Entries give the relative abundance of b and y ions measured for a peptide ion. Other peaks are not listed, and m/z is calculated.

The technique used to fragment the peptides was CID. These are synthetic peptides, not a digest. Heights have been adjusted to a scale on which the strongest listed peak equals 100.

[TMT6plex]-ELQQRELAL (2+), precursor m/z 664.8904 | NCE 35
203.139	1	y2
359.213	21	b1
429.246	5	y7^2+
442.761	26	b5^2+
472.297	15	b2
507.283	50	b6^2+
563.825	63	b7^2+
599.343	100	b8^2+
600.355	37	b3
601.367	13	y5
728.414	17	b4
729.425	12	y6
857.484	13	y7
884.515	1	b5
970.568	27	y8
1013.558	2	b6
1126.642	2	b7

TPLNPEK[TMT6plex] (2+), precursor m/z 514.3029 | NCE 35
199.108	3	b2
312.192	10	b3
358.711	4	y4^2+
376.276	15	y1
415.253	2	y5^2+
426.235	41	b4
463.779	15	y6^2+
602.371	100	y3
652.330	4	b6
716.414	19	y4
829.498	4	y5

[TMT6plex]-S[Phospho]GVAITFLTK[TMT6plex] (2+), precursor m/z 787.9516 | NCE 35
376.276	28	y1
397.169	24	b1
454.190	3	b2
476.307	2	y6^2+
477.323	37	y2
553.258	41	b3
589.871	2	y9^2+
590.407	33	y3
624.296	32	b4
737.380	100	b5
838.427	92	b6
951.608	37	y6
985.496	4	b7
1022.645	77	y7
1098.580	15	b8
1121.713	9	y8
1178.735	55	y9
1199.627	3	b9

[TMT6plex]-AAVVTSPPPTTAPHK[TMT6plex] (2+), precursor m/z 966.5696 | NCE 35
301.207	5	b1
372.244	17	b2
376.276	7	y1
471.313	31	b3
513.335	4	y2
539.316	5	y8^2+
570.381	29	b4
587.843	8	y9^2+
610.387	30	y3
671.429	24	b5
681.424	6	y4
731.417	3	y12^2+
758.461	53	b6
778.935	2	b14^2+
782.472	4	y5
855.514	2	b7
883.520	1	y6
980.573	7	y7
1077.625	32	y8
1174.678	100	y9
1251.715	2	b11
1261.710	16	y10
1322.752	6	b12
1362.758	17	y11
1461.826	10	y12
1556.863	2	b14
1560.895	2	y13
1631.932	1	y14